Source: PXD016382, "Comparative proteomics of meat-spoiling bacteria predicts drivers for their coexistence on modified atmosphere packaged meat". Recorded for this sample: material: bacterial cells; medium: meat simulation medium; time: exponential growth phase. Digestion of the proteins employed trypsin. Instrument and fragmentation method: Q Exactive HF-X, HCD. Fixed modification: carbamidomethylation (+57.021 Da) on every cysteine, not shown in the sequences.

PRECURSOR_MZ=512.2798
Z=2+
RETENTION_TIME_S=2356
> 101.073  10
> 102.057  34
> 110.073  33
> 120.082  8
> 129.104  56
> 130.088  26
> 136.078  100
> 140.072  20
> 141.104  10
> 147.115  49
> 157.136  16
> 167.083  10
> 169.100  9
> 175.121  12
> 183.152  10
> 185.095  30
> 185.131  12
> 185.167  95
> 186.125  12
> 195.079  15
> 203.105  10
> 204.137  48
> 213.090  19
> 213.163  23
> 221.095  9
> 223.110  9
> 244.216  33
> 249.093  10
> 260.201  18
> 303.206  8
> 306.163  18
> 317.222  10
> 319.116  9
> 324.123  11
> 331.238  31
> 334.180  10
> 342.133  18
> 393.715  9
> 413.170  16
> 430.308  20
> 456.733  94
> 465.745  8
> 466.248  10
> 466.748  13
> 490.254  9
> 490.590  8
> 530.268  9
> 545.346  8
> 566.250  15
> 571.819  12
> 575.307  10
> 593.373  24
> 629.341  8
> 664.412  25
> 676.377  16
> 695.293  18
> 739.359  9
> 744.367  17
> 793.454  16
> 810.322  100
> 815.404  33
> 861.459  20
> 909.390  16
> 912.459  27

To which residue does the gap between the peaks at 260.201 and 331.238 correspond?
The step is 71.037; alanine (A) has residue mass 71.037 and matches it.

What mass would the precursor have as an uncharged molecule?
1022.545 Da, which is the difference m/z − 1.00728 multiplied by 2.

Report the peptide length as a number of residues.
The peptide has 9 residues.

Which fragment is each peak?
147.12: y1 | 260.20: y2 | 331.24: y3 | 430.31: y4 | 593.37: y5 | 664.41: y6 | 793.45: y7 | 129.10: y1-18 | 130.09: y1-17 | 213.09: b2-18 | 342.13: b3-18 | 413.17: b4-18 | 102.06: a1 | 203.11: a2 | 334.18: AYV internal | 136.08: immonium Y

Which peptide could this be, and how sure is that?
1) ETEAYVALK: secure, 99%
Probably mixed in: LVDEMEMR (2+), giving 175.12: y1 | 213.16: b2 | 306.16: y2 | 566.25: y4 | 695.29: y5 | 810.32: y6 | 909.39: y7